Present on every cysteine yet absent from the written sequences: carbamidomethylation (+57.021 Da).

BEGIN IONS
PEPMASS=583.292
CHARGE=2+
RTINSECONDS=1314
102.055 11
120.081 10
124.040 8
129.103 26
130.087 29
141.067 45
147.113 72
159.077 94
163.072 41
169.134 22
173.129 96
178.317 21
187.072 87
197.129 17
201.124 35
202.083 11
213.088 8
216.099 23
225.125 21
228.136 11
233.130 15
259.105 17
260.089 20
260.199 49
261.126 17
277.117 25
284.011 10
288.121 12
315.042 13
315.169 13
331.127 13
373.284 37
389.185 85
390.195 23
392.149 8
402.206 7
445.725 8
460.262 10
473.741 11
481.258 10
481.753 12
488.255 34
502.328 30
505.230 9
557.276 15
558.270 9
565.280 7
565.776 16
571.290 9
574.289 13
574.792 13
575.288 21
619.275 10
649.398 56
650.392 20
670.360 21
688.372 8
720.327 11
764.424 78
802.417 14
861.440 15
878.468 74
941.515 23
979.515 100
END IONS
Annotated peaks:
m/z 147.113: y1 +K
m/z 260.199: y2 +L
m/z 373.284: y3 +L
m/z 502.328: y4 +E
m/z 649.398: y5 +F
m/z 764.424: y6 +D
m/z 878.468: y7 +N
m/z 979.515: y8 +T
m/z 187.072: b2 +GE
m/z 288.121: b3 +T
m/z 129.103: y1-H2O
m/z 130.087: y1-NH3
m/z 861.440: y7-NH3
m/z 481.258: y8-H2O++
m/z 481.753: y8-NH3++
m/z 159.077: a2
m/z 574.289: precursor-H2O++
m/z 216.099: int. TN
m/z 331.127: int. TND
m/z 392.149: int. DFE
m/z 505.230: int. DFEL
m/z 102.055: E immonium
m/z 120.081: F immonium
m/z 574.792: precursor-H2O++ 13C
Putative IDs: {"GETNDFELLK": 0.99}
PTMs: none | Formula: C51H80N12O19 | Monoisotopic mass: 1164.5663 Da | Neutral mass: 1164.569 Da | Order not fixed by the main ion series: G1-E2

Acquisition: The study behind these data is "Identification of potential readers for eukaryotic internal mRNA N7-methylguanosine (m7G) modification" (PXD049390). The sample is from Homo sapiens. Digestion enzyme: trypsin. The data come from Orbitrap Fusion Lumos.